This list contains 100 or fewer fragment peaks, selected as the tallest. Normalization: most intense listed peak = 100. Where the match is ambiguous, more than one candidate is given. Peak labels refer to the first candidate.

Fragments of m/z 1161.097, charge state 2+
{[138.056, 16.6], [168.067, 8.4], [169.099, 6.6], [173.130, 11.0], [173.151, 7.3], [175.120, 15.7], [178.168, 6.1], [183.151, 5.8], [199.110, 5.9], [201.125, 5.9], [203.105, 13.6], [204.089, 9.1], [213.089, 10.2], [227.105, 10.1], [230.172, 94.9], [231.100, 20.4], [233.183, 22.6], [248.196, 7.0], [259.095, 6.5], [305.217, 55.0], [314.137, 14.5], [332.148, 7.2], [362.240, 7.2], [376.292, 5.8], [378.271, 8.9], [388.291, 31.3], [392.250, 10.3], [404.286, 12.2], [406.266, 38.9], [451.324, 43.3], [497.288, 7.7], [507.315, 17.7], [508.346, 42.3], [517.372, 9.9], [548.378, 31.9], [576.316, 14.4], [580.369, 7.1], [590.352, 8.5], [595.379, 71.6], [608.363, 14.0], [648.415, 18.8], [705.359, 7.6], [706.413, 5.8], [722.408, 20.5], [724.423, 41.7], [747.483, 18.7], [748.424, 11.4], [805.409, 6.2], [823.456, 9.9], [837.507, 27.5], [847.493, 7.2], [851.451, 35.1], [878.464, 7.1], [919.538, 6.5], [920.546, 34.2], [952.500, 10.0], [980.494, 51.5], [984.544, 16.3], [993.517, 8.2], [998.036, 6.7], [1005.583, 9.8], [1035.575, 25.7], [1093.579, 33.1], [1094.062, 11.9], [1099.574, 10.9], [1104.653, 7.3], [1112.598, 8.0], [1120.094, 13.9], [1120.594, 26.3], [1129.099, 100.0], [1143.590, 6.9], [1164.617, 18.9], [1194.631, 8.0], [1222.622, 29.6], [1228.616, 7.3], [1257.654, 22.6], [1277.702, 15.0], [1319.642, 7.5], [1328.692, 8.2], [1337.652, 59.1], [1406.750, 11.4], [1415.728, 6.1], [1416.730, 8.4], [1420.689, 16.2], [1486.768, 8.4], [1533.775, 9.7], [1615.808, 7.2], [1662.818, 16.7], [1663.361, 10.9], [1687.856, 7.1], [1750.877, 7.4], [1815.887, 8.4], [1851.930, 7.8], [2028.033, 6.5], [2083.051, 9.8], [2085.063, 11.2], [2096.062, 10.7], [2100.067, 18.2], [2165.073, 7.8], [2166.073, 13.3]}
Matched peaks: 305.22 tag ion, 378.27 a1, 406.27 b1, 451.32 y1, 507.32 b2, 508.35 y2, 580.37 a3, 590.35 b3-H2O, 595.38 y3, 608.36 b3, 706.41 y4-H2O, 722.41 b4, 724.42 y4, 823.46 a5, 837.51 y5, 851.45 b5, 920.55 y6-CH4SO, 952.50 a6, 980.49 b6, 984.54 y6, 1035.58 y7-CH4SO, 1093.58 b7, 1099.57 y7, 1129.10 precursor-CH4SO(2+), 1164.62 y8-CH4SO, 1194.63 a8, 1222.62 b8, 1228.62 y8, 1277.70 y9-CH4SO, 1319.64 b9-H2O, 1337.65 b9, 1406.75 y10-CH4SO, 1420.69 b10-CH4SO, 1533.78 b11-CH4SO, 1662.82 b12-CH4SO, 1750.88 y13-CH4SO, 1851.93 y14-CH4SO
Sequence: (tmtpro)-TTTNEELEDM(ox)LESGK(tmtpro)
Reliability: 0.99
Formula: C84[13C]14H163N19[15N]4O38S; Explained intensity: 55%; Backbone bonds with an ion: 14 of 14; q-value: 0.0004; Organism: Mus musculus; Residues the ladder does not order: none

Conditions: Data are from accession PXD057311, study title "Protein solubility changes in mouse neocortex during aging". This one is from Mus musculus. The study examines how protein solubility changes in mouse neocortex during aging, profiling the insoluble proteome (insolubilome) as a readout of proteostasis. Neocortex tissue fractions from mice of different ages were labelled with 18-plex TMT, pooled and fractionated, so every run contains all conditions. Recorded for this sample: run type: fraction series; material: neocortex; fraction: basic pH fraction 30. Cleavage enzyme: trypsin. Fragment spectra were generated by HCD and measured on Orbitrap Exploris 480.